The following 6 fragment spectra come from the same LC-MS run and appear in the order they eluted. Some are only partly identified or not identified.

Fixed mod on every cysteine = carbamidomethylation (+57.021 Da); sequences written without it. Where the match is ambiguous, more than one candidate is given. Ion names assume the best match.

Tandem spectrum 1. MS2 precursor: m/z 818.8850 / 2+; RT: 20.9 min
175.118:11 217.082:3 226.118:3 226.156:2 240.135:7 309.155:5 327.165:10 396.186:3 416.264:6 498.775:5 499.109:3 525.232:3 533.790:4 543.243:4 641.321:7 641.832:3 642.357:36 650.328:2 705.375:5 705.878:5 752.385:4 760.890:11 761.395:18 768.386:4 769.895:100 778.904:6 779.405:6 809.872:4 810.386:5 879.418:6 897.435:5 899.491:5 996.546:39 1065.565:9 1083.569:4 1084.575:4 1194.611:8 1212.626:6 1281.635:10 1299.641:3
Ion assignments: y1 (175.12), y3 (416.26), y5 (642.36), y7 (899.49), y8 (996.55), y8^2+ (498.78), y9 (1083.57), y10 (1212.63), y11 (1299.64), y11^2+ (650.33), y9-H2O (1065.57), y9-NH3^2+ (533.79), y10-H2O (1194.61), y11-H2O (1281.64), y11-H2O^2+ (641.32), y12-H2O^2+ (705.38), b2-H3PO4 (240.14), b3-H3PO4 (327.17), b5-H3PO4 (543.24), b7-H3PO4 (768.39), b8-H3PO4 (897.44), parent-H3PO4^2+ (769.90), parent-H2O^2+ (809.87), SE internal (217.08), PK internal (226.16), y12-H2O^2+ isotope (705.88), y9 isotope (1084.58)
Shortlist: {"[Acetyl]-S[Phospho]KSESPKEPEQLR": 0.50, "[Acetyl]-SKS[Phospho]ESPKEPEQLR": 0.45}
These differ only in where the modification sits.

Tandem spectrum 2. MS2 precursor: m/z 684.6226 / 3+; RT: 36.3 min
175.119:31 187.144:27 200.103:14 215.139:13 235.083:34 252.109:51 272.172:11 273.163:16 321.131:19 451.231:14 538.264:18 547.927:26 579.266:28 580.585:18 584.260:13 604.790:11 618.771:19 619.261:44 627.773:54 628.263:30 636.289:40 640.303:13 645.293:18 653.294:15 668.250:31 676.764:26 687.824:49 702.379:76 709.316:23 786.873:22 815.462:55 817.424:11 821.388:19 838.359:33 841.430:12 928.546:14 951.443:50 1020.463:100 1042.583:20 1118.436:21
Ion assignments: y1 (175.12), y4^2+ (273.16), y10^2+ (604.79), b2 (215.14), y12-H3PO4^2+ (687.82), y14-H3PO4^2+ (786.87), a2 (187.14)
Shortlist: {"TLS[Phospho]PTPS[Phospho]AEGYQDVRDR": 0.80, "TLS[Phospho]PT[Phospho]PSAEGYQDVRDR": 0.05}
These differ only in where the modification sits.
Looks chimeric with: GAAQNIIPASTGAAK, charge 2, m/z 685.38; its peaks: b3 (200.10), y8 (702.38), y9 (815.46), y10 (928.55), y11 (1042.58)

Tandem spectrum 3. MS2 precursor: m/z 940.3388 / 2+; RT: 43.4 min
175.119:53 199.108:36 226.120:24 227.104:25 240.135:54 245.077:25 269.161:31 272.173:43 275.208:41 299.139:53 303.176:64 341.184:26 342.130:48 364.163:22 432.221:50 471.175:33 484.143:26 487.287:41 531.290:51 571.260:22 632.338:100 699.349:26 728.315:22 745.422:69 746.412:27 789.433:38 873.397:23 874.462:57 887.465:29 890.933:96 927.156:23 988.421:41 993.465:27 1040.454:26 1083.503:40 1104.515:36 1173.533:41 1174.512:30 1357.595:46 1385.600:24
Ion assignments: y1 (175.12), y2 (303.18), y3 (432.22), y4 (531.29), y5 (632.34), y6 (745.42), y7 (874.46), y9 (1104.52), y10-H3PO4 (1173.53), a2 (299.14)
Shortlist: {"YYS[Phospho]DS[Phospho]DDELTVEQR": 0.70, "Y[Phospho]YSDS[Phospho]DDELTVEQR": 0.15, "YY[Phospho]SDS[Phospho]DDELTVEQR": 0.05, "Y[Phospho]YS[Phospho]DSDDELTVEQR": 0.05}
These differ only in where the modification sits.

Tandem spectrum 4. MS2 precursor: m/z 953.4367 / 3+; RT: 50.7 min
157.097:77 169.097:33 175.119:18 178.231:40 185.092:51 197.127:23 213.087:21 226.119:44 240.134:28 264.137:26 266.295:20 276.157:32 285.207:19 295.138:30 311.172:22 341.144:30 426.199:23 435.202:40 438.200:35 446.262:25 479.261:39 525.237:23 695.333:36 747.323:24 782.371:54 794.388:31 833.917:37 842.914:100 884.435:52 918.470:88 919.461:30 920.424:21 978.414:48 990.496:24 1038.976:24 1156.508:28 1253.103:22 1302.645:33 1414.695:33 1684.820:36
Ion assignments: y4 (435.20), y9 (978.41), y12 (1302.65), y15^2+ (794.39), y16 (1684.82), y16^2+ (842.91), y19^2+ (1038.98), b2 (185.09), b5 (525.24), b8 (782.37), y16-H2O^2+ (833.92), y17-H3PO4^2+ (884.44), b3-H2O (264.14), a2 (157.10), VP internal (197.13), PD internal (213.09), VPN internal (311.17), PDQ internal (341.14), PPDQ internal (438.20)
Shortlist: {"SPPDQSAVPNT[Phospho]PPSTPVKLEEGDGCAK": 0.90}

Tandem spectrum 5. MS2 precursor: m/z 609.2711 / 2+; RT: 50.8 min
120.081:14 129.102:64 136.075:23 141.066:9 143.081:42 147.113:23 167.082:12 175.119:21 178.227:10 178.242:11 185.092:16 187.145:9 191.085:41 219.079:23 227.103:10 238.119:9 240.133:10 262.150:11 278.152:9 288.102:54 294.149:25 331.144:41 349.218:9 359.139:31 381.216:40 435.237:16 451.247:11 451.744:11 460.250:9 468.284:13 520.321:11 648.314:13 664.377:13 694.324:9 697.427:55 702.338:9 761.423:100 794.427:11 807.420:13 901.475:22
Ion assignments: y1 (147.11), y2 (294.15), y4 (520.32), y6 (664.38), y7 (761.42), y7^2+ (381.22), b2 (219.08), y1-H2O (129.10), y7-CH4SO (697.43), y7-CH4SO^2+ (349.22), y9-H3PO4 (901.48), y9-H3PO4^2+ (451.25), b3-H3PO4 (288.10), b4-H3PO4 (359.14), a2 (191.09), PGSLL internal (468.28), y9-H3PO4^2+ isotope (451.74)
Shortlist: {"SMS[Phospho]APGSLLM[Oxidation]K": 0.99}

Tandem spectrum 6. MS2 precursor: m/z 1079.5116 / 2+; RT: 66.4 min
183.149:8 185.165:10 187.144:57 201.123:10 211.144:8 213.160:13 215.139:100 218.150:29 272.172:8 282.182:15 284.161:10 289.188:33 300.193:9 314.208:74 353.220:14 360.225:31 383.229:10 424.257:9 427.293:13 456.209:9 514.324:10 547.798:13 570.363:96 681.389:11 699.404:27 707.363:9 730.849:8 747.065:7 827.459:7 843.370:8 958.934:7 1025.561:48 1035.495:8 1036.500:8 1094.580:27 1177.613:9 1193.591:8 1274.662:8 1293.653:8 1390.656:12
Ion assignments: y2 (218.15), y3 (289.19), y4 (360.23), y6 (570.36), y7 (699.40), y8 (827.46), y10 (1025.56), y13 (1390.66), b2 (215.14), b3 (314.21), b4 (427.29), b5 (514.32), y2-NH3 (201.12), y7-H2O (681.39), y11-H3PO4 (1094.58), y11-H3PO4^2+ (547.80), a2 (187.14), PL-CO internal (183.15), LV-CO internal (185.17), PL internal (211.14), LV internal (213.16), PLA internal (282.18), VLS internal (300.19), PLAA internal (353.22), PLAAA internal (424.26), PTQE internal (456.21)
Shortlist: {"TLVLSSS[Phospho]PTS[Phospho]PTQEPLAAAK": 0.75, "TLVLSS[Phospho]SPTS[Phospho]PTQEPLAAAK": 0.20}
These differ only in where the modification sits.

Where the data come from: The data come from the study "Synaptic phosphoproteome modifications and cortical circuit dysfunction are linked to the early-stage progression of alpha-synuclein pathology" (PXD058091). Species: Mus musculus. Experimental condition: strain: C57; material: sensorimotor cortex homogenate; treatment: monomeric alpha-synuclein (control); time: 3 months post-injection; extract: phosphopeptide enrichment (PolyMAC). The proteins were cleaved with trypsin. The measurements used Orbitrap Fusion Lumos as the mass spectrometer and HCD for fragmentation.